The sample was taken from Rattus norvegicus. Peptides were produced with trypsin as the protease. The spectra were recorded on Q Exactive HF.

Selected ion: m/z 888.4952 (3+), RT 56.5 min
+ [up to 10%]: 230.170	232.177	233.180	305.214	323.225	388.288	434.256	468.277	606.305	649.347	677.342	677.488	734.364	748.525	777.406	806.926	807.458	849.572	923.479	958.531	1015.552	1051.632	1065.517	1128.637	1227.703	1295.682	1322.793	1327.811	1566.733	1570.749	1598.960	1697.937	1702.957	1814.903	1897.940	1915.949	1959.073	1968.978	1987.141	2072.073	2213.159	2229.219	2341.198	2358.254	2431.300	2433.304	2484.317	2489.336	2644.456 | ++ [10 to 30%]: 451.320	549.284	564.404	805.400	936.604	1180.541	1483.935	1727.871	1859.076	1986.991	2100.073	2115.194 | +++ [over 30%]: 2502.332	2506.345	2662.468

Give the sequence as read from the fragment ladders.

Precursor record: m/z 888.4952 | charge 3+ | neutral mass 2662.464 Da.

y ladder, starting at 19.018 for water plus a proton, read from the C-terminus:
y1 451.320: +432.302 = K(+304.21)
y2 564.404: +113.084 = L/I
y3 677.488: +113.084 = L/I
y4 748.525: +71.037 = A
y5 849.572: +101.047 = T
y6 936.604: +87.032 = S
y7 1051.632: +115.028 = D
y8 1483.935: +432.303 = K(+304.21)
y9 1598.960: +115.025 = D
y11 1859.076: +260.116 = a mass that would fit L/I + M(+15.99), or P + Y
y(n) 1987.141: +128.065 = a mass that would fit Q, or A + G
y(n) 2115.194: +128.053 = a mass that would fit Q, or A + G
End of the y ladder to MH+: 548.28 = a mass that would fit D + E, or M(+15.99) + P, after taking off the terminal +304.21

Start at 1.007 (a proton) and follow the b series from the N-terminus:
b1 434.256: +433.249 = E with the terminal +304.21
b2 549.284: +115.028 = D
b3 606.305: +57.021 = G
b4 677.342: +71.037 = A
b5 734.364: +57.022 = G
b6 805.400: +71.036 = A
b8 1065.517: +260.117 = a mass that would fit L/I + M(+15.99), or P + Y
b9 1180.541: +115.024 = D
b11 1727.871: +547.330 = a mass that would fit D + K(+304.21)
b12 1814.903: +87.032 = S
b13 1915.949: +101.046 = T
b14 1986.991: +71.042 = A
b15 2100.073: +113.082 = L/I
b16 2213.159: +113.086 = L/I
Final b -> MH+ less water: 432.30 = K(+304.21)

What the steps support is [+304.2071]-EDGAGA[260.117]DK[+304.2071]DSTALLK[+304.2071]; they leave the rest open. Mass does not tell L from I, so L stands for either.

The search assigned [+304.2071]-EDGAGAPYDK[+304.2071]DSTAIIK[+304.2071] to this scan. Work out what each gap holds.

260.117 = PY (calculated 260.116)
Its calculated mass is 2662.464 Da, and the precursor gives 2662.464.

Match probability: 0.99
Assignments: 451.320 y1, 564.404 y2, 677.488 y3, 748.525 y4, 849.572 y5, 936.604 y6, 1051.632 y7, 1483.935 y8, 1598.960 y9, 1859.076 y11, 1987.141 y13, 2115.194 y15, 434.256 b1, 549.284 b2, 606.305 b3, 677.342 b4, 734.364 b5, 805.400 b6, 1065.517 b8, 1180.541 b9, 806.926 b10++, 1727.871 b11, 1814.903 b12, 1915.949 b13, 1986.991 b14, 2100.073 b15, 2213.159 b16, 1897.940 b13-H2O, 1968.978 b14-H2O, 649.347 a4, 777.406 a6, 2072.073 a15, 923.479 internal PYDK[+304.2071]D, 305.214 tag ion